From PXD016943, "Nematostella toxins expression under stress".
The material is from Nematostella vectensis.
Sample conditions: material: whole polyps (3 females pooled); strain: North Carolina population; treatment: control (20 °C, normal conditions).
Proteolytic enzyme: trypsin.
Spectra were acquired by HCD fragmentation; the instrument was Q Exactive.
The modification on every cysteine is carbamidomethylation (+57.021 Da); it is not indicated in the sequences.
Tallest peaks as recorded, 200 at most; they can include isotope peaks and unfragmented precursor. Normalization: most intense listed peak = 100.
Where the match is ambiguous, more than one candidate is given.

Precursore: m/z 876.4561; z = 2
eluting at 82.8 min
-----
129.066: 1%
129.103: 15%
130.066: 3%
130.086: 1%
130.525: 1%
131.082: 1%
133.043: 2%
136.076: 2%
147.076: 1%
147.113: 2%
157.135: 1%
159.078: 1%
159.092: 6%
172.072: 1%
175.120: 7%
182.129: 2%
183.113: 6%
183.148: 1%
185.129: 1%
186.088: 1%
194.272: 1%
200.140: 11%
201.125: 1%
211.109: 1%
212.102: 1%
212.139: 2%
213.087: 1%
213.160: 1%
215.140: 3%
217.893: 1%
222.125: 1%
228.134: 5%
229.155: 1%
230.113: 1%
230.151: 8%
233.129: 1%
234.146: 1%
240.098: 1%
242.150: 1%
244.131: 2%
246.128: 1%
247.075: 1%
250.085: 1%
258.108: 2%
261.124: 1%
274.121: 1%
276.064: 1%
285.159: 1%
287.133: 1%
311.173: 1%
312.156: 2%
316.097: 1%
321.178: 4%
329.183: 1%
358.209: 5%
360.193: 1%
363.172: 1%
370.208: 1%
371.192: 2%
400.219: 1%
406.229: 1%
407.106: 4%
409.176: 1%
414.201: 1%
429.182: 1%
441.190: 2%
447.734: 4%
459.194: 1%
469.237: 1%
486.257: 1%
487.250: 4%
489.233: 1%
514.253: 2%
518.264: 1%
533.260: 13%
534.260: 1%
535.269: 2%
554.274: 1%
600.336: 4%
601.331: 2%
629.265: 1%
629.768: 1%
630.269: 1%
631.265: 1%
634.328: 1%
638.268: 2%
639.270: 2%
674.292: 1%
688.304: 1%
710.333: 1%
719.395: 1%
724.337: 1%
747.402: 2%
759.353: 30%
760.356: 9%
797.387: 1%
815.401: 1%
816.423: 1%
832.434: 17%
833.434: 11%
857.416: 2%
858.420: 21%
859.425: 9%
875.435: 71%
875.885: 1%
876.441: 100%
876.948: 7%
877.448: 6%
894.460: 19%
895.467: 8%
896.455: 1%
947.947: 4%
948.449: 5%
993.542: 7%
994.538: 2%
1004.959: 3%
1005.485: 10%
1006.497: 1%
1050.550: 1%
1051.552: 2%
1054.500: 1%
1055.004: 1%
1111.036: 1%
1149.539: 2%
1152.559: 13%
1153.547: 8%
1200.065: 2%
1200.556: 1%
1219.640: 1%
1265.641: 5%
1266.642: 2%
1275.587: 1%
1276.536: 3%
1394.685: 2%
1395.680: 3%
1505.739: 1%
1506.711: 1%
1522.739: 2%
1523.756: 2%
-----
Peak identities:
y1 +K 147.11
y2 +S 234.15
y3 +S 321.18
y5 +PD 533.26
y7 +PE 759.35
y8 +V 858.42
y9 +F 1005.49
y10 +F 1152.56
y11 +I 1265.64
y12 +E 1394.69
y13 +Q 1522.74
b2 +TK 230.15
b3 +Q 358.21
b4 +E 487.25
b5 +I 600.34
b6 +F 747.40
b8 +FV 993.54
b10 +PE 1219.64
y1-H2O 129.10
y1-NH3 130.09
b2-H2O 212.14
b4-H2O 469.24
p²⁺ 876.44
internal-PD 213.09
internal-QE-CO 230.11
internal-QE-H2O 240.10
internal-QE 258.11
internal-QEI 371.19
internal-QEIF 518.26
y5+i 534.26
y7+i 760.36
y8+i 859.43
p²⁺+i 876.95
p²⁺+2i 877.45
b8+i 994.54
y9+i 1006.50
y11+i 1266.64
Peptide matches:
  TKQEIFFVPEPDSSK - 99%
Precursor mass error: +11.3 ppm; Explained intensity: 49%; Organism: Nematostella vectensis; Measured neutral mass: 1750.898 Da; Residues whose order the peaks leave open: T1-K2, P9-E10, P11-D12